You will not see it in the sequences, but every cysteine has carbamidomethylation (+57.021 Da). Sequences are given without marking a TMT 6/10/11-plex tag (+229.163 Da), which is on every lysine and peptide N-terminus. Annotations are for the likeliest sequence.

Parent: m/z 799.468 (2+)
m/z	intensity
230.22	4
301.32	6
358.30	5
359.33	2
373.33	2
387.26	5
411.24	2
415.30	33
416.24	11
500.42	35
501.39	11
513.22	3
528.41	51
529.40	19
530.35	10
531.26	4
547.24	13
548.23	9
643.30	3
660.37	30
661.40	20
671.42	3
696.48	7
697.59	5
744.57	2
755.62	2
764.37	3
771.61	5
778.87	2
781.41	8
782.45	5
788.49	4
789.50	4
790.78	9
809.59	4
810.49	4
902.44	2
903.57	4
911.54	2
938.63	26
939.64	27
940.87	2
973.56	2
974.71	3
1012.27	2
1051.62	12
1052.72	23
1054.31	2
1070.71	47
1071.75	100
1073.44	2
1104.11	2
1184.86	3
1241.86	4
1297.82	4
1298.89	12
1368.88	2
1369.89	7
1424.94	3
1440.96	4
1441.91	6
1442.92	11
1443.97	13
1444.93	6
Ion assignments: 547.24 = y4, 660.37 = y5 +I, 973.56 = y8 +AIE, 1070.71 = y9 +P, 1297.82 = y12 +GGI, 301.32 = b1 +A, 358.30 = b2 +G, 415.30 = b3 +G, 528.41 = b4 +I, 696.48 = b6 +PA, 809.59 = b7 +I, 938.63 = b8 +E, 1051.62 = b9 +I, 643.30 = y5-17, 1052.72 = y9-18, 387.26 = a3, 500.42 = a4, 790.78 = p-18^2, 416.24 = b3+i, 529.40 = b4+i
Proposed peptides:
#1 AGGIPAIEIPQFR	almost certain, 99%
Modifications: only the fixed ones
Formula: C71[13C]4H121N18[15N]O19
Monoisotopic mass: 1596.9191 Da
Cleavages seen: 9 of 12
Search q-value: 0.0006
Taxon: Paratrimastix pyriformis
Neutral mass: 1596.921 Da
Peptide ends: one end was not made by the enzyme

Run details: Taxon: Paratrimastix pyriformis. Experimental condition: material: cells; tmt channels: differential centrifugation subcellular fractions (LOPIT). Proteins were cut into peptides with trypsin. Precursors were fragmented using CID; instrument: Orbitrap Fusion. Expect fragment mass errors of up to 0.5 m/z.